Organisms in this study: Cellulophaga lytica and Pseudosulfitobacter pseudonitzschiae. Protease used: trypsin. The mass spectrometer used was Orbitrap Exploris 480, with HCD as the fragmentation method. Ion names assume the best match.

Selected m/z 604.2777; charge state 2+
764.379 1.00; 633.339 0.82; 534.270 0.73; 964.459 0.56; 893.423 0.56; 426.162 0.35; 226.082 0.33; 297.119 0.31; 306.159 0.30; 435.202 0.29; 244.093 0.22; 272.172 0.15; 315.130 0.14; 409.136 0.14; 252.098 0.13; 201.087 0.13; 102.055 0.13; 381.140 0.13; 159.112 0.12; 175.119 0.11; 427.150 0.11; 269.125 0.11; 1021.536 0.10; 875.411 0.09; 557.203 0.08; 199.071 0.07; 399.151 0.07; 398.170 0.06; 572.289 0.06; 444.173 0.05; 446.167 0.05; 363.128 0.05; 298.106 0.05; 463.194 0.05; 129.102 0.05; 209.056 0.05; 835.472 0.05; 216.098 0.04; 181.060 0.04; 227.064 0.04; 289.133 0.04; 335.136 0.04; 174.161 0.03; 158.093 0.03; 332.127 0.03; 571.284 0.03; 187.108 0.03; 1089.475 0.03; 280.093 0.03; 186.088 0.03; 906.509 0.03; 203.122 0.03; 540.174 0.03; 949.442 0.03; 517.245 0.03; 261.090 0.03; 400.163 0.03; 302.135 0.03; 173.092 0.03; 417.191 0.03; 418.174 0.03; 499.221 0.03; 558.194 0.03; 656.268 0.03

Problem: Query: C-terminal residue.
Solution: The residue is arginine (R).

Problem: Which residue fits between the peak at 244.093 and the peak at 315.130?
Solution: It works out to 71.037, which fits alanine (A) (residue mass 71.037).

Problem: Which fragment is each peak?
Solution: 175.119: y1, 306.159: y2, 435.202: y3, 534.270: y4, 633.339: y5, 764.379: y6, 893.423: y7, 964.459: y8, 244.093: b2, 315.130: b3, 444.173: b4, 158.093: y1-NH3, 289.133: y2-NH3, 417.191: y3-H2O, 418.174: y3-NH3, 517.245: y4-NH3, 875.411: y7-H2O, 226.082: b2-H2O, 227.064: b2-NH3, 297.119: b3-H2O, 298.106: b3-NH3, 426.162: b4-H2O, 427.150: b4-NH3, 557.203: b5-H2O, 656.268: b6-H2O, 102.055: a1, 216.098: a2, 173.092: int. AE-CO, 186.088: int. NA, 201.087: int. AE, 261.090: int. EM, 332.127: int. AEM

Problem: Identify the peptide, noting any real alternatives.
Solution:
- ENAEMVVEMR - 99%

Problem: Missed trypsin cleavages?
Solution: No missed cleavages.

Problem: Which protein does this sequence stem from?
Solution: Uncharacterized protein (Celly_1163, F0RG25, Cellulophaga lytica), residues 64 to 73.

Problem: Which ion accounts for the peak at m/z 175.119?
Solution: The peak at m/z 175.119 is assigned to y1, which represents the last residue (R), charge 1+.

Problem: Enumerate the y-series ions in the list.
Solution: y1, y2, y3, y4, y5, y6, y7 and y8.